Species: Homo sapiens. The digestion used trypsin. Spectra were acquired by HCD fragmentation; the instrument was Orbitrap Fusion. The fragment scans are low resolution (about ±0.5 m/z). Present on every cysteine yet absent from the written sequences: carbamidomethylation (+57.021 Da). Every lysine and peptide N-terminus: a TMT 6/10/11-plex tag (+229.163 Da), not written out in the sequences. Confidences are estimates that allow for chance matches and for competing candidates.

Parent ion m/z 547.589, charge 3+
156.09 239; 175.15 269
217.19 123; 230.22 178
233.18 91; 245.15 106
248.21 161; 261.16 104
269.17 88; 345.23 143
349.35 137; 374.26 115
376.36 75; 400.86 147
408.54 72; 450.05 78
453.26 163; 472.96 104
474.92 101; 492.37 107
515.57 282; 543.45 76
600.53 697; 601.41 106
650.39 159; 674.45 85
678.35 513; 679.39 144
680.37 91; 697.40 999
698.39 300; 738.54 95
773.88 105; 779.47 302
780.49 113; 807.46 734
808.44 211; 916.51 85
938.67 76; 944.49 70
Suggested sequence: DFGEEHPFYDR
P(correct): 99%
Competing matches: -
Calculated mass: 1639.7470 Da | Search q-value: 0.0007 | From protein: U3 small nucleolar RNA-associated protein 25 homolog (UTP25, Q68CQ4) | Protein's organism: Homo sapiens
Interpreted peaks: y1 (175.15), y3 (453.26), y4 (600.53), y5 (697.40), y5(2+) (349.35), b1 (345.23), b2 (492.37), b4 (678.35), b5 (807.46), b6 (944.49), b6(2+) (472.96), a4 (650.39), y4 13C (601.41), b4 13C (679.39), y5 13C (698.39), b5 13C (808.44)